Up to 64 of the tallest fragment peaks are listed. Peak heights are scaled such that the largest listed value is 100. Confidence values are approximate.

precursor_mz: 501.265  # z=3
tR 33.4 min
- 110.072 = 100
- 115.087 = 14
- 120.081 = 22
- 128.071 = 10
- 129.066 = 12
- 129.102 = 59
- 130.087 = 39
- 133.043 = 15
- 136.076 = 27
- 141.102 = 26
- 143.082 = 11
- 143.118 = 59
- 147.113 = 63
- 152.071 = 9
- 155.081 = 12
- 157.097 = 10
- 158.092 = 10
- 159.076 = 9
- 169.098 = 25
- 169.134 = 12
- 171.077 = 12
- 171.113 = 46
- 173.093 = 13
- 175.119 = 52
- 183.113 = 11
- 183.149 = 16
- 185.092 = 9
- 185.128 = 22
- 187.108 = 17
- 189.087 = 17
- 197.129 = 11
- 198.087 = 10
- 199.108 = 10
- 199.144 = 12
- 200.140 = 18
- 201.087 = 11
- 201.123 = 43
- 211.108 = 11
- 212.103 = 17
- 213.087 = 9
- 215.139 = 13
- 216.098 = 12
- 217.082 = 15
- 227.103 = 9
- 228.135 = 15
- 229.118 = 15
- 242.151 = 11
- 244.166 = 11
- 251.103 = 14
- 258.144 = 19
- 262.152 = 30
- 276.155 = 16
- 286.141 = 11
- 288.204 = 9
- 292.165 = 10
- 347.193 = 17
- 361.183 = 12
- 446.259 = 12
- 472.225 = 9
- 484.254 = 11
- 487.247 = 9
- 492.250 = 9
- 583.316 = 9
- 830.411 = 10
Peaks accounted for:
110.072 → Imm-H
147.113 → y1
129.102 → y1-H2O
201.123 → a2
130.087 → y1-NH3
258.144 → y2-H2O
347.193 → y3
276.155 → y2
229.118 → b2
446.259 → y4
211.108 → b2-H2O
292.165 → y5 2+
583.316 → y5
Top hit: IDNAHGTPIHVAEK
Estimated probability: 90%
Elemental formula: C65H104N20O21
Protein: Glycogen debranching enzyme (agl-1, O62334)
Residues: 516-529
Taxon: Caenorhabditis elegans
Observed mass: 1500.773 Da
Residues whose order the peaks leave open: I1-D2, N3-I9

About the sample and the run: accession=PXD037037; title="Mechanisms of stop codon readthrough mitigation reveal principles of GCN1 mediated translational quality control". The study covers Caenorhabditis elegans and Homo sapiens. Protease for the digest: trypsin. Acquisition details: instrument Q Exactive HF, fragmentation HCD.